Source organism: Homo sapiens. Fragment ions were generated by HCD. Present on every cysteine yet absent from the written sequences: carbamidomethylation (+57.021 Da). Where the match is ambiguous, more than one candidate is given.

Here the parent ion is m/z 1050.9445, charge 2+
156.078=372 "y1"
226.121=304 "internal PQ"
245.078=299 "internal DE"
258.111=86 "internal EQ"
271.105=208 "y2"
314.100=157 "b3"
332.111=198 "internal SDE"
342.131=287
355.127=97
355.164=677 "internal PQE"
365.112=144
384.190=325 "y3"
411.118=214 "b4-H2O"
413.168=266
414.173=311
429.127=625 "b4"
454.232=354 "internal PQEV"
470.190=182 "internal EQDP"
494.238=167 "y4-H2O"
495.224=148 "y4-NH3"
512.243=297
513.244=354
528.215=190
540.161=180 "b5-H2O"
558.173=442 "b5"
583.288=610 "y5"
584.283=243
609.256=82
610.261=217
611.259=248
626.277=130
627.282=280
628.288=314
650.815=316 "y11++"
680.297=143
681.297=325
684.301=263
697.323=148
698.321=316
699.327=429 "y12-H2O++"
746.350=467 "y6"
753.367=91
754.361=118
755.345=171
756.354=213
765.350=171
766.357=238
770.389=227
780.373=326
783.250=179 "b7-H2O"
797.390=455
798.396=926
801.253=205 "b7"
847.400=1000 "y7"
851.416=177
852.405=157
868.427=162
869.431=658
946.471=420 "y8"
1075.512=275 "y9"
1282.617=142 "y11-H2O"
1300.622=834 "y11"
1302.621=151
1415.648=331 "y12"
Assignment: [-17.0265]-QDSDEQDPQEVTYAQLDH (prob. 0.99)
Modified residues: cyclisation to pyroglutamate on the N-terminus
Precursor error: +9.0 ppm
Bond coverage: 13 of 17
Observed mass: 2099.874 Da
Order not shown by the fragments: Q1-S3, P8-Q9, A14-Q15